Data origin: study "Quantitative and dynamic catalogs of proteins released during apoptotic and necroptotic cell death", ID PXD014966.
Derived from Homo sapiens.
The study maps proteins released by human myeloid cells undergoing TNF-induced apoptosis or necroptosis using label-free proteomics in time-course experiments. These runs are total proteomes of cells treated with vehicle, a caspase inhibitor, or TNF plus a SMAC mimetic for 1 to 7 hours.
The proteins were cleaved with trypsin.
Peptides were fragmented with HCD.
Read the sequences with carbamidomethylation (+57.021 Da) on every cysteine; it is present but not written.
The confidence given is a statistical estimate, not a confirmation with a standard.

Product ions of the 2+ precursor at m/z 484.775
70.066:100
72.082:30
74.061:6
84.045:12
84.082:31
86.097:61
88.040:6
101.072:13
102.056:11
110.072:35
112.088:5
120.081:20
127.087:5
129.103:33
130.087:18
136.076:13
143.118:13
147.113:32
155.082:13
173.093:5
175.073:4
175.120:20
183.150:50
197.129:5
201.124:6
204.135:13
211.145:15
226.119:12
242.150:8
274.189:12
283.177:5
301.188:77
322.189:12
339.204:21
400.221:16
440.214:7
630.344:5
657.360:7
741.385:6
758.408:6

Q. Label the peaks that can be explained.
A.
  70.07 immonium P
  74.06 immonium T
  84.05 immonium Q-NH3
  84.08 immonium K-NH3
  86.10 immonium L/I
  88.04 immonium D
  101.07 immonium Q
  127.09 PG-CO internal
  129.10 y1-H2O
  130.09 y1-NH3
  147.11 y1
  155.08 PG internal
  183.15 a2
  204.14 y2
  211.15 b2
  242.15 IQ internal
  283.18 y3-H2O
  301.19 y3
  339.20 b3
  630.34 y6
  741.39 y7-NH3
  758.41 y7

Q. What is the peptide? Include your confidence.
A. PIQLTDPGK
Confidence in the match: 0.99

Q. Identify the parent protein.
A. RNA 3'-terminal phosphate cyclase-like protein (RCL1, Q9Y2P8), residues 179 to 187.

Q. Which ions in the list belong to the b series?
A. b2 and b3.

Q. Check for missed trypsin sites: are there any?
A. Missed sites: 0.